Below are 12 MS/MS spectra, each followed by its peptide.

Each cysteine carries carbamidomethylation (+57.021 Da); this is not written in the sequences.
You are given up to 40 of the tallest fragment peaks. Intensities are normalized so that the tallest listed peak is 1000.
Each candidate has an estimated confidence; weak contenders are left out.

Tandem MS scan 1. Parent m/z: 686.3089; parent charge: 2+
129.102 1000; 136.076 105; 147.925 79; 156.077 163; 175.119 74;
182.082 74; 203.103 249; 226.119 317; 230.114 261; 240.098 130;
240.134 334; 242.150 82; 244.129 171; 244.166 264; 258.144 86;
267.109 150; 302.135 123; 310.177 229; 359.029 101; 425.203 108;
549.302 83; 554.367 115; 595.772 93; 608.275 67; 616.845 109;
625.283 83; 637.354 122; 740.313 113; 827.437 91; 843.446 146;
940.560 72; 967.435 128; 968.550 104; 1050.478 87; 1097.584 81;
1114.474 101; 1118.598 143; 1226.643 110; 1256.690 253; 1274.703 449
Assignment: EKM(+15.99)NLDEADKY (0.99)
Modifications: oxidation on M3
Calculated monoisotopic mass: 1370.6024 Da
Matched intensity: 23%
Bonds covered: 7 of 10
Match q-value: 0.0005
Peaks accounted for:
mz,ion
136.076,imm. Y
182.082,y1
240.134,b2-H2O
258.144,b2
310.177,y2
425.203,y3
595.772,b10++
625.283,y5
740.313,y6
967.435,y8
1050.478,y9-CH4SO
1114.474,y9

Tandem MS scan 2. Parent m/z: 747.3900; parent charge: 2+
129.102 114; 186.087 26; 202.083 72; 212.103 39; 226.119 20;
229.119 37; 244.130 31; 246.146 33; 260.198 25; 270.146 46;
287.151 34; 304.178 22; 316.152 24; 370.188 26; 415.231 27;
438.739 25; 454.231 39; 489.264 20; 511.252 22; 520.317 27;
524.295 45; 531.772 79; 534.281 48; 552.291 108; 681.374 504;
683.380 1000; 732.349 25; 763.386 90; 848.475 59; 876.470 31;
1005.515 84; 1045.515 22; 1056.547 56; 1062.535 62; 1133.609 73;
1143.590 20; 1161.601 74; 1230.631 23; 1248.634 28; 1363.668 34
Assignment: NAKTHPNIEGVSNL (0.99)
Modifications: none
Calculated monoisotopic mass: 1492.7634 Da
Matched intensity: 40%
Bonds covered: 9 of 13
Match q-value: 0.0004
Peaks accounted for:
mz,ion
186.087,b2
202.083,int SN
212.103,int PN
226.119,int GVS-H2O
229.119,y2-NH3
244.130,int GVS
246.146,y2
316.152,y3-NH3
415.231,b4
438.739,b8++
454.231,int PNIE
489.264,y5
511.252,int PNIEG
524.295,a5
531.772,b10++
534.281,b5-H2O
552.291,b5
763.386,b7
848.475,a8
876.470,b8
1005.515,b9
1045.515,b10-NH3
1062.535,b10
1133.609,a11
1143.590,b11-H2O
1161.601,b11
1230.631,b12-H2O
1248.634,b12

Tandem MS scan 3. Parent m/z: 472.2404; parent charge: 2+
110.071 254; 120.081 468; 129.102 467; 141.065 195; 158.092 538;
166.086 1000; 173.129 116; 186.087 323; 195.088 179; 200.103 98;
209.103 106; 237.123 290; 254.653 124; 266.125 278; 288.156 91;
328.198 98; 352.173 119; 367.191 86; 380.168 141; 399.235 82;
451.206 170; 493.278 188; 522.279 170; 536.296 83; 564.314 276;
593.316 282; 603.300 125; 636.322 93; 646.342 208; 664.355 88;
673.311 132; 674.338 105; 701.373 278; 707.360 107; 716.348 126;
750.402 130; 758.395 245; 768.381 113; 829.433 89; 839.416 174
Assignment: NAGHAKGAAF (0.99)
Modifications: none
Calculated monoisotopic mass: 942.4672 Da
Matched intensity: 65%
Bonds covered: 8 of 9
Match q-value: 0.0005
Peaks accounted for:
mz,ion
110.071,imm. H
120.081,imm. F
158.092,a2
166.086,y1
186.087,b2
195.088,int GH
200.103,int GAA
209.103,int HA
237.123,y2
266.125,int AGH
328.198,int AKGA
352.173,a4
380.168,b4
451.206,b5
493.278,y5
564.314,y6
636.322,b7
701.373,y7
707.360,b8
758.395,y8
829.433,y9

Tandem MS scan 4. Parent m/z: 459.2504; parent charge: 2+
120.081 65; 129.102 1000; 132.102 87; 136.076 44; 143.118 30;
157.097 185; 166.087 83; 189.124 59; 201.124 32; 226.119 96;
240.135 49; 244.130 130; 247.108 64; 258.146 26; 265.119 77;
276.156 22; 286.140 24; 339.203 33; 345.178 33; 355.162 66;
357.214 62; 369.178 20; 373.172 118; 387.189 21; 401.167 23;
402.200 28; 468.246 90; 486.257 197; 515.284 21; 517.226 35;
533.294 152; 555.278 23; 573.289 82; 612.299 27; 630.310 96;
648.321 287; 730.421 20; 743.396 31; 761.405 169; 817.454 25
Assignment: GVLDKESGL (0.99)
Modifications: none
Calculated monoisotopic mass: 916.4866 Da
Matched intensity: 75%
Bonds covered: 6 of 8
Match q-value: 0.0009
Peaks accounted for:
mz,ion
129.102,a2
132.102,y1
157.097,b2
189.124,y2
244.130,int DK
258.146,y3-H2O
276.156,y3
345.178,int KES
355.162,int DKE-H2O
357.214,int LDK
373.172,int DKE
387.189,y4-H2O
402.200,int KESG
486.257,int LDKE
515.284,y5-H2O
533.294,y5
630.310,y6-H2O
648.321,y6
743.396,y7-H2O
761.405,y7

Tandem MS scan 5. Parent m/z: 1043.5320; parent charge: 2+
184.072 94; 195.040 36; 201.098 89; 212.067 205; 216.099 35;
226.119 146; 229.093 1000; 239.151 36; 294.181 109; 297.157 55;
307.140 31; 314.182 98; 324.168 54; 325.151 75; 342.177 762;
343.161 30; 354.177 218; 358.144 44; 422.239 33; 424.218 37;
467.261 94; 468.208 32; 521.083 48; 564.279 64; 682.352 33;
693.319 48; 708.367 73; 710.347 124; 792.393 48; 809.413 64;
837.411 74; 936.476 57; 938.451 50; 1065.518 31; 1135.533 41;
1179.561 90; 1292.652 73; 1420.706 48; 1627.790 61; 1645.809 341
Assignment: NNIVPQQLNEVENTAQKF (0.99)
Modifications: none
Calculated monoisotopic mass: 2085.0491 Da
Matched intensity: 85%
Bonds covered: 12 of 17
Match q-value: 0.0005
Peaks accounted for:
mz,ion
201.098,a2
212.067,b2-NH3
216.099,int NT
226.119,int PQ
229.093,b2
294.181,y2
314.182,a3
324.168,b3-H2O
325.151,b3-NH3
342.177,b3
343.161,int NEV
354.177,int PQQ
422.239,y3
424.218,b4-NH3
467.261,int PQQL
708.367,y6
710.347,int PQQLNE
837.411,y7
936.476,y8
1065.518,y9
1179.561,y10
1292.652,y11
1420.706,y12
1627.790,y14-H2O
1645.809,y14

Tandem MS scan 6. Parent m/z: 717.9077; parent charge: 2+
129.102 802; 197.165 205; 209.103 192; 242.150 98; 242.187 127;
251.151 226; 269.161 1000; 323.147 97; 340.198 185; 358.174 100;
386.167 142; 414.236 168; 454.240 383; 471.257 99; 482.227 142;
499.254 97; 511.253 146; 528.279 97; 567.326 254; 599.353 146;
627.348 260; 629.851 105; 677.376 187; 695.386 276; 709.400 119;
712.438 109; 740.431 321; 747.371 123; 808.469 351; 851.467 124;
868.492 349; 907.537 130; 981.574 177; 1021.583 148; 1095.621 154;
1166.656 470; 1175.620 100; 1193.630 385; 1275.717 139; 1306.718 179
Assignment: KLGDNVIQINAHL (0.99)
Modifications: none
Calculated monoisotopic mass: 1433.7991 Da
Matched intensity: 78%
Bonds covered: 10 of 12
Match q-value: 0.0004
Peaks accounted for:
mz,ion
209.103,int AH
242.150,int IQ
242.187,b2
251.151,y2-H2O
269.161,y2
323.147,int NAH
340.198,y3
386.167,int GDNV
414.236,b4
454.240,y4
511.253,b5-NH3
528.279,b5
567.326,y5
599.353,a6
627.348,b6
695.386,y6
709.400,precursor-NH3++
712.438,a7
740.431,b7
808.469,y7
851.467,b8-NH3
868.492,b8
907.537,y8
981.574,b9
1021.583,y9
1095.621,b10
1166.656,b11
1175.620,y11-H2O
1193.630,y11
1306.718,y12

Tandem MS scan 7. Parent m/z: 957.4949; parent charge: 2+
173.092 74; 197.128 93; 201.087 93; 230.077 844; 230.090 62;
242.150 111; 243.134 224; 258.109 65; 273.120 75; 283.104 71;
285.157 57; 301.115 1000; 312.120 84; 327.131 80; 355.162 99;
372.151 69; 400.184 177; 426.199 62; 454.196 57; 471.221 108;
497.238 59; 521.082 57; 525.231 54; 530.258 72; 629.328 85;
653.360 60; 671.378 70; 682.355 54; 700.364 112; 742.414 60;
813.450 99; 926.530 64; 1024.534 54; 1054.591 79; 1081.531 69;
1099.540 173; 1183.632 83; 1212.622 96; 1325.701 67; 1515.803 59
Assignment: DNAVAAGTDGKVILQEAEL (0.90)
Modifications: none
Calculated monoisotopic mass: 1912.9742 Da
Matched intensity: 68%
Bonds covered: 7 of 18
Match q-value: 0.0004
Peaks accounted for:
mz,ion
173.092,int EA-CO
201.087,int EA
230.077,b2
242.150,int LQ
243.134,y2-H2O
258.109,int QE
273.120,a3
283.104,b3-H2O
285.157,int NAV
301.115,b3
400.184,b4
454.196,b5-NH3
471.221,b5
525.231,b6-NH3
1081.531,b12-H2O
1099.540,b12
1212.622,b13
1325.701,b14

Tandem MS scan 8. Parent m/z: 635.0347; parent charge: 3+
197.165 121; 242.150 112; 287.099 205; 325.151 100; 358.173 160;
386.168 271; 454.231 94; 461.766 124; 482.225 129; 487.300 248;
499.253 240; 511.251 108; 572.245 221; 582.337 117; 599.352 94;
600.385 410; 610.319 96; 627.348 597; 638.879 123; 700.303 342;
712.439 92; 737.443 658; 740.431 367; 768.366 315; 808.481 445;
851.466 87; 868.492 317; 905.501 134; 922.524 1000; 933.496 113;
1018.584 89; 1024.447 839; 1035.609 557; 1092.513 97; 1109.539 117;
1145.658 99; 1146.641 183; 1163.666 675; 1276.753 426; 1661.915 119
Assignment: KLGDNVIQINAHLRQAL (0.99)
Modifications: none
Calculated monoisotopic mass: 1902.0799 Da
Matched intensity: 72%
Bonds covered: 9 of 16
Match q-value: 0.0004
Peaks accounted for:
mz,ion
242.150,int IQ
287.099,int GDN
386.168,int GDNV
461.766,y8++
487.300,y4
511.251,b5-NH3
582.337,y10++
599.352,a6
600.385,y5
610.319,b6-NH3
627.348,b6
638.879,y11++
712.439,a7
737.443,y6
740.431,b7
808.481,y7
851.466,b8-NH3
868.492,b8
905.501,y8-NH3
922.524,y8
1018.584,y9-NH3
1035.609,y9
1146.641,y10-NH3
1163.666,y10
1276.753,y11
1661.915,y15

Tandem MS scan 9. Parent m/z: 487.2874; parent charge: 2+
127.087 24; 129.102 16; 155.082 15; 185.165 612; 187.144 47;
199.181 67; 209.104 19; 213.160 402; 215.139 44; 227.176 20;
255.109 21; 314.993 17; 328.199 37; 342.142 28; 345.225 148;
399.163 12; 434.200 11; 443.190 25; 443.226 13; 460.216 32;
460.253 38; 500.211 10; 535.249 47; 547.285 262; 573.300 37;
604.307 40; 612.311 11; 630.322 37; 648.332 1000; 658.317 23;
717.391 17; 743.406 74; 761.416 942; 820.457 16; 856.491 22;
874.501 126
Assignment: VLITSDRGL (0.99)
Modifications: none
Calculated monoisotopic mass: 972.5604 Da
Matched intensity: 91%
Bonds covered: 6 of 8
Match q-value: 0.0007
Peaks accounted for:
mz,ion
185.165,a2
187.144,int IT-CO
199.181,int LI-CO
213.160,b2
215.139,int IT
227.176,int LI
328.199,y3-NH3
345.225,y3
443.226,y4-NH3
460.216,int TSDR
460.253,y4
547.285,y5
630.322,y6-H2O
648.332,y6
743.406,y7-H2O
761.416,y7
856.491,y8-H2O
874.501,y8

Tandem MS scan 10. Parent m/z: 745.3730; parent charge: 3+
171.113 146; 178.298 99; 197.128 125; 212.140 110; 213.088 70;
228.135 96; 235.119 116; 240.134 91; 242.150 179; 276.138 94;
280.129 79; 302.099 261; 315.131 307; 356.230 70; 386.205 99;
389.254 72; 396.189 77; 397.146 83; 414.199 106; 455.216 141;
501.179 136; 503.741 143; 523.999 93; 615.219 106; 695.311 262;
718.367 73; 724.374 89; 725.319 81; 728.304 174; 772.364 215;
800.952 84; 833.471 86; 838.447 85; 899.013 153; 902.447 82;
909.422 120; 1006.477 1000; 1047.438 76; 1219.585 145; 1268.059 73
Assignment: AVM(+15.99)KGVADGGINVPHSESRFF (0.90)
Modifications: oxidation on M3
Calculated monoisotopic mass: 2233.0950 Da
Matched intensity: 39%
Bonds covered: 6 of 20
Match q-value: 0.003
Peaks accounted for:
mz,ion
171.113,b2
228.135,int GVA
356.230,int KGVA
455.216,y7++
503.741,y8++
772.364,y6
838.447,b10-CH4SO
902.447,b10
909.422,y7
1006.477,y8
1219.585,y10

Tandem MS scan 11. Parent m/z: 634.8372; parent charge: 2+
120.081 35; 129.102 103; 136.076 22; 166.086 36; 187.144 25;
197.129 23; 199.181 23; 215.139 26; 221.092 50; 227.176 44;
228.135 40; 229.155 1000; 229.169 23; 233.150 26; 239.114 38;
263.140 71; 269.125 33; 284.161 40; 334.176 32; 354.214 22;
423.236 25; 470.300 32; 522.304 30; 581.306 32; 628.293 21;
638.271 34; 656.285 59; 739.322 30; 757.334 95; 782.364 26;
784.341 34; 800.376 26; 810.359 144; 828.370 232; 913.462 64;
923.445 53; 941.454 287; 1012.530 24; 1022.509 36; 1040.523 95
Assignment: SCGITHTAIVPL (0.90)
Modifications: only the fixed ones
Calculated monoisotopic mass: 1267.6595 Da
Matched intensity: 76%
Bonds covered: 5 of 11
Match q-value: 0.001
Peaks accounted for:
mz,ion
187.144,int IT-CO
197.129,int VP
215.139,int IT
229.155,y2
239.114,int TH
423.236,int HTAI
628.293,a6
638.271,b6-H2O
656.285,b6
739.322,b7-H2O
757.334,b7
800.376,a8
810.359,b8-H2O
828.370,b8
913.462,a9
923.445,b9-H2O
941.454,b9
1012.530,a10
1022.509,b10-H2O
1040.523,b10

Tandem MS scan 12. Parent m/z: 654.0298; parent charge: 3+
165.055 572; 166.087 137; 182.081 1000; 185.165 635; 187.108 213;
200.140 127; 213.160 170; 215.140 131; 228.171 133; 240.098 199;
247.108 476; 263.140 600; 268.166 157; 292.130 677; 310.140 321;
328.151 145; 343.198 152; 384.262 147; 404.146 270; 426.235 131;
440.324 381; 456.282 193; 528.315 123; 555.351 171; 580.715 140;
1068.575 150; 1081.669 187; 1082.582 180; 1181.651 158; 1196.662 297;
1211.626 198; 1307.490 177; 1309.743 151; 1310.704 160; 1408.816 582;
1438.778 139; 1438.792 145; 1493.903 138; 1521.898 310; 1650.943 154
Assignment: LVKVDGKKVNPTELEQY (0.99)
Modifications: none
Calculated monoisotopic mass: 1959.0677 Da
Matched intensity: 48%
Bonds covered: 8 of 16
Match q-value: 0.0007
Peaks accounted for:
mz,ion
182.081,y1
185.165,a2
213.160,b2
292.130,y2-H2O
310.140,y2
328.151,int PTE
343.198,int KVD
440.324,b4
555.351,b5
1081.669,b10
1408.816,b13
1493.903,a14
1521.898,b14
1650.943,b15

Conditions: The sample analysed here came from Caenorhabditis elegans. Protease: chymotrypsin.